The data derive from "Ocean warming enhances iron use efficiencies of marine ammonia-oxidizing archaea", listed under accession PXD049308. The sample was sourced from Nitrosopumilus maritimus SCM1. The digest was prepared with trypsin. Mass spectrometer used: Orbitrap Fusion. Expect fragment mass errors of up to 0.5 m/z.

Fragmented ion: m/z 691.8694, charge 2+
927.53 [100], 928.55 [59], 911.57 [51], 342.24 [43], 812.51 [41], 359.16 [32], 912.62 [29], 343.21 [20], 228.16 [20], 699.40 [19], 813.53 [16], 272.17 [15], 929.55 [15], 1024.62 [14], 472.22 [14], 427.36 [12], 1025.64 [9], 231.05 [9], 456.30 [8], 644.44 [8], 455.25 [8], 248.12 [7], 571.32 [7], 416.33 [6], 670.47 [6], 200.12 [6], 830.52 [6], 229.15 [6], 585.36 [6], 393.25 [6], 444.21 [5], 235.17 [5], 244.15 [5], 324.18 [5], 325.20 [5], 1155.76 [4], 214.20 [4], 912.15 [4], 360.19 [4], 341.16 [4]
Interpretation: DDQIVINEIAPR (confident, 99%)
Modified residues: none; Formula: C59H99N17O21; Calculated monoisotopic mass: 1381.7201 Da; Precursor error: +3.0 ppm; Share of listed intensity explained: 75%; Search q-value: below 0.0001; Protein match: N5-carboxyaminoimidazole ribonucleotide synthase (purK, A9A5N1); Position in protein: 258-269; Organism: Nitrosopumilus maritimus; Observed mass: 1381.724 Da; Order not fixed by the main ion series: P11-R12
Fragment ions:
927.53 [100] (b8), 928.55 [59] (b8+i), 911.57 [51] (y8), 342.24 [43] (b3-17), 812.51 [41] (y7), 359.16 [32] (b3), 912.62 [29] (none), 343.21 [20] (y3), 228.16 [20] (none), 699.40 [19] (y6), 813.53 [16] (y7+i), 272.17 [15] (y2), 929.55 [15] (none), 1024.62 [14] (y9), 472.22 [14] (b4), 427.36 [12] (none), 1025.64 [9] (y9+i), 231.05 [9] (b2), 456.30 [8] (y4), 644.44 [8] (none), 455.25 [8] (b4-17), 248.12 [7] (none), 571.32 [7] (b5), 416.33 [6] (none), 670.47 [6] (none), 200.12 [6] (none), 830.52 [6] (none), 229.15 [6] (none), 585.36 [6] (y5), 393.25 [6] (none), 444.21 [5] (a4), 235.17 [5] (none), 244.15 [5] (none), 324.18 [5] (none), 325.20 [5] (none), 1155.76 [4] (none), 214.20 [4] (none), 912.15 [4] (none), 360.19 [4] (b3+i), 341.16 [4] (b3-18)